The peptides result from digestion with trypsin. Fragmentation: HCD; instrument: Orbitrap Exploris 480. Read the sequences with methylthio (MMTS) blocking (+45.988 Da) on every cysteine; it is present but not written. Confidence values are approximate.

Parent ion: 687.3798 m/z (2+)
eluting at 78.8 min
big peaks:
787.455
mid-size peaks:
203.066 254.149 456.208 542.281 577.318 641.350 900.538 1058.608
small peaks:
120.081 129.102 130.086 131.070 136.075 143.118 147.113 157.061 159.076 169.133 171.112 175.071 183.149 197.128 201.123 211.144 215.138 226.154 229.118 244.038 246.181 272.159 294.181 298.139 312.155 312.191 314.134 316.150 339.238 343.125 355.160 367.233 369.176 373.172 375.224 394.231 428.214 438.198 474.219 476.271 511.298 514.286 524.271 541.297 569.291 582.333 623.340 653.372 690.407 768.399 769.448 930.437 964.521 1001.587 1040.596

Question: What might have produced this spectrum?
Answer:
1) SDLGTIPLTTEVK (prob. 99%)

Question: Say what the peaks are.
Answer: [(129.102, "y1-H2O"), (130.086, "y1-NH3"), (143.118, "int(LG-CO)"), (147.113, "y1"), (159.076, "int(GT)"), (171.112, "int(LG)"), (175.071, "a2"), (183.149, "int(IP-CO)"), (197.128, "int(TI-H2O)"), (201.123, "int(DL-CO)"), (203.066, "b2"), (211.144, "int(IP)"), (215.138, "int(TI)"), (229.118, "int(DL)"), (246.181, "y2"), (254.149, "int(LGT-H2O)"), (272.159, "int(LGT)"), (294.181, "int(TIP-H2O)"), (298.139, "b3-H2O"), (312.191, "int(TIP)"), (316.150, "b3"), (355.160, "b4-H2O"), (373.172, "b4"), (375.224, "y3"), (394.231, "y7 2+"), (456.208, "b5-H2O"), (474.219, "b5"), (476.271, "y4"), (542.281, "int(PLTTE)"), (569.291, "b6-H2O"), (577.318, "y5"), (641.350, "int(PLTTEV)"), (690.407, "y6"), (769.448, "y7-H2O"), (787.455, "y7"), (900.538, "y8"), (1001.587, "y9"), (1040.596, "y10-H2O"), (1058.608, "y10")]

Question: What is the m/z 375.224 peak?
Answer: The ion y3 accounts for m/z 375.224: the last 3 residues (EVK), charge 1+.